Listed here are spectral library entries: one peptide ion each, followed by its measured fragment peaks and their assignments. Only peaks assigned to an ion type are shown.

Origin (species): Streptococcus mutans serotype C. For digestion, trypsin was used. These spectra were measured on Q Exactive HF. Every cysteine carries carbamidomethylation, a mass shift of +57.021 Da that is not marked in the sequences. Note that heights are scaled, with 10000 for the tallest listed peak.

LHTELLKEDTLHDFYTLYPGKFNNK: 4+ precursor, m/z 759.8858
223.155[688] <a2>
251.150[5981] <b2>
261.159[2454] <y2>
283.174[969] <int. PGK>
390.210[615] <int. KFN>
402.720[3306] <y7++>
522.270[805] <y4>
594.322[1160] <b5>
658.329[701] <int. PGKFNN>
707.385[3149] <y6>
764.397[774] <b13-H2O++>
773.400[812] <b13++>
787.413[919] <y7-NH3>
804.433[10000] <y7>
846.924[720] <b14++>
847.434[837] <b14++ isotope>
928.964[850] <y15++>
967.498[2161] <y8>
969.973[2698] <b16-H2O++>
970.489[2874] <b16-NH3++>
978.983[1007] <b16++>
1180.611[752] <b10>
1181.630[916] <y10>
Confidence in the match: 90%